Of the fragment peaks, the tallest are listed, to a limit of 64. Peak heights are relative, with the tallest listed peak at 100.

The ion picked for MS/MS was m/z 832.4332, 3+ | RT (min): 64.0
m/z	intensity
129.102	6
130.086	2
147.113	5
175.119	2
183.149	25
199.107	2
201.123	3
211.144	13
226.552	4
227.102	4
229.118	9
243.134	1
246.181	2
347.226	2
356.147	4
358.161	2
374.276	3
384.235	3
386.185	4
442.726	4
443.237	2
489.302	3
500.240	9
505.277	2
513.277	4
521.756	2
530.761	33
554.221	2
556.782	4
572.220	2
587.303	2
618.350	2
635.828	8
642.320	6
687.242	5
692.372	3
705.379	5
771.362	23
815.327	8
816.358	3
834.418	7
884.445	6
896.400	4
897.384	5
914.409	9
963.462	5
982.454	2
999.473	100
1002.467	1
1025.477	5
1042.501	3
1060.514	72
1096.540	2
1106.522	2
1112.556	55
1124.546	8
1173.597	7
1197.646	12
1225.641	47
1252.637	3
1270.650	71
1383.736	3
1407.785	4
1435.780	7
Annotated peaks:
m/z 147.113: y1
m/z 246.181: y2
m/z 374.276: y3
m/z 489.302: y4
m/z 618.350: y5
m/z 705.379: y6
m/z 834.418: y7
m/z 963.462: y8
m/z 1060.514: y9
m/z 530.761: y9²⁺
m/z 1173.597: y10
m/z 587.303: y10²⁺
m/z 1270.650: y11
m/z 635.828: y11²⁺
m/z 1383.736: y12
m/z 692.372: y12²⁺
m/z 384.235: b3
m/z 513.277: b4
m/z 642.320: b5
m/z 771.362: b6
m/z 386.185: b6²⁺
m/z 884.445: b7
m/z 442.726: b7²⁺
m/z 999.473: b8
m/z 500.240: b8²⁺
m/z 1112.556: b9
m/z 556.782: b9²⁺
m/z 1225.641: b10
m/z 1435.780: b12
m/z 129.102: y1-H2O
m/z 130.086: y1-NH3
m/z 1042.501: y9-H2O
m/z 521.756: y9-H2O²⁺
m/z 1252.637: y11-H2O
m/z 982.454: b8-NH3
m/z 1197.646: a10
m/z 1407.785: a12
m/z 183.149: internal LP-CO
m/z 199.107: internal PE-CO
m/z 201.123: internal ID-CO
m/z 211.144: internal LP
m/z 227.102: internal PE
m/z 229.118: internal ID
m/z 243.134: internal EI
m/z 356.147: internal PEE
m/z 358.161: internal EID
m/z 572.220: internal PEESE
m/z 687.242: internal PEESED
Best candidate: RVQEEEIDILPLPEESEDKVK
ID confidence: 0.99
Competing matches: none
Elemental formula: C108H179N27O40
Mass error: -1.0 ppm
Share of listed intensity explained: 91%
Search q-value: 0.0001
Protein: Hydrogenase, Fe-only (Ferpe_0862, H9UBT3)
Organism: Fervidobacterium pennivorans
Observed mass: 2494.278 Da
Residues whose order the peaks leave open: R1-Q3

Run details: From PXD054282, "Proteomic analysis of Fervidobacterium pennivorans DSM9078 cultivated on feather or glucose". The origin of the sample is Fervidobacterium pennivorans DSM 9078. Sample conditions: strain: DSM 9078; genome: CP003260. Enzyme used for proteolysis: trypsin. The mass spectrometer was Orbitrap Exploris 480.